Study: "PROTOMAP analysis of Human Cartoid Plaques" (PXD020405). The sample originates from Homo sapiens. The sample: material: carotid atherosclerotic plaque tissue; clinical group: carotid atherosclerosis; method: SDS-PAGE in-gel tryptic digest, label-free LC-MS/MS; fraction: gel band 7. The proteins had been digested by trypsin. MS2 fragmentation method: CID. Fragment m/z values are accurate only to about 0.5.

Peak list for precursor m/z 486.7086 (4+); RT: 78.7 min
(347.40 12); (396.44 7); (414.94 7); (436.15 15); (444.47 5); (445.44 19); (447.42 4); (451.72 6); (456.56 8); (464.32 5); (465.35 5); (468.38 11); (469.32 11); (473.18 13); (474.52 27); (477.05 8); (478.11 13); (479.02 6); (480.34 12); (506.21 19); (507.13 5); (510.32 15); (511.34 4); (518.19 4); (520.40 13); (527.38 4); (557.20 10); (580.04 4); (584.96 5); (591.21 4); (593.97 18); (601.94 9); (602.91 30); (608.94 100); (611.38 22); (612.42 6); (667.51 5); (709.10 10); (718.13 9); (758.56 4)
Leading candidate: C(pam)TDDVHC(cam)HFFTYATR (prob. 0.70)
Neutral mass: 1942.805 Da
Annotated peaks: 611.38: y5, 506.21: b4, 593.97: b9²⁺, 510.32: y4, 520.40: b8²⁺, 347.40: y3 or b8³⁺, 557.20: y13³⁺ or b13³⁺, 601.94: y9²⁺, 718.13: b11²⁺, 612.42: y5 iso1, 451.72: b7²⁺, 667.51: b10²⁺, 507.13: b4 iso1, 758.56: y6, 511.34: y4 iso1